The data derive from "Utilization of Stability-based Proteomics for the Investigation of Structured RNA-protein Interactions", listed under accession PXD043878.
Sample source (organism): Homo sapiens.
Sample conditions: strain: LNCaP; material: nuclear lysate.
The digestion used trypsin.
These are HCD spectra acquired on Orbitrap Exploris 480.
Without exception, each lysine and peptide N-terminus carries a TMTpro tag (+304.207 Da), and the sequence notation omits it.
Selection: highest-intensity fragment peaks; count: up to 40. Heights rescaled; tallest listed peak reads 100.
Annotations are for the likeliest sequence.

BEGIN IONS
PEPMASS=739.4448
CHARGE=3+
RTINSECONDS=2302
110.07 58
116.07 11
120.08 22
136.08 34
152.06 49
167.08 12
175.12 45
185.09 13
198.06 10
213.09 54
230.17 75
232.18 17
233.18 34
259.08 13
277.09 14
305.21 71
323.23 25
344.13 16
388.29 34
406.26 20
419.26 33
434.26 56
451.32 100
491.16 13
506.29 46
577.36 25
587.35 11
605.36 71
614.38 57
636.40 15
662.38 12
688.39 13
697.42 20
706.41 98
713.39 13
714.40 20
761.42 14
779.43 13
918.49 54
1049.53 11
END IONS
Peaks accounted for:
451.32 y1
636.40 y3
434.26 b1
779.43 b4
761.42 b4-H2O
406.26 a1
120.08 immonium F
305.21 cleaved tag
Top hit: EPFTIAQGKGQK (prob. 0.90)
Elemental formula: C82[13C]21H169N19[15N]6O27 | Bonds covered: 4 of 11 | Organism: Homo sapiens | Stretches of unproven order: P2-T4, I5-K9, G10-Q11